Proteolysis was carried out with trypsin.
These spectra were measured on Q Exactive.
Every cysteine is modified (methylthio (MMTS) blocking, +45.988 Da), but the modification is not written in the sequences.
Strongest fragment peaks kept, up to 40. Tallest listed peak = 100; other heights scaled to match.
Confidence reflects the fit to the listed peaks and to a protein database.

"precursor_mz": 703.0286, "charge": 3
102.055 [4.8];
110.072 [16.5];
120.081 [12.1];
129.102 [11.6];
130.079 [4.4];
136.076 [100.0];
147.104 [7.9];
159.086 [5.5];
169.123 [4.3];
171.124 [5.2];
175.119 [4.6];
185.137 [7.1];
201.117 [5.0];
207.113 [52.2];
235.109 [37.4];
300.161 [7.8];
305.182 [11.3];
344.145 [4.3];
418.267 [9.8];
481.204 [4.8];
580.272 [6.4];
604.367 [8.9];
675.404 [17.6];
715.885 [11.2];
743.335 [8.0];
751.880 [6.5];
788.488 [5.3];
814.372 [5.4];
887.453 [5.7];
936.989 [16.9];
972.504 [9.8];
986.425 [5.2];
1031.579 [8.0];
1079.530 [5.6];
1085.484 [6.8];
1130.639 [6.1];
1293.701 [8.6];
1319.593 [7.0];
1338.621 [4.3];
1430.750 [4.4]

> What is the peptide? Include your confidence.
YAVDEVHYVNEIASVLASK (confident)

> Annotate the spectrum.
102.06	immonium E
110.07	immonium H
129.10	y1-H2O
136.08	immonium Y
207.11	a2
235.11	b2
305.18	y3
344.15	VDE internal
418.27	y4
481.20	DEVH internal
604.37	y6
675.40	y7
715.89	y13^2+
788.49	y8
814.37	b7
887.45	y16^2+
936.99	y17^2+
972.50	y18^2+
1031.58	y10
1130.64	y11
1293.70	y12
1319.59	b11
1430.75	y13

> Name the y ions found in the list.
y3, y4, y6, y7, y8, y10, y11, y12, y13, y16, y17 and y18.

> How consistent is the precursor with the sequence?
+0.3 ppm, based on a calculated m/z of 703.0284.

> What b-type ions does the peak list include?
b2, b7 and b11.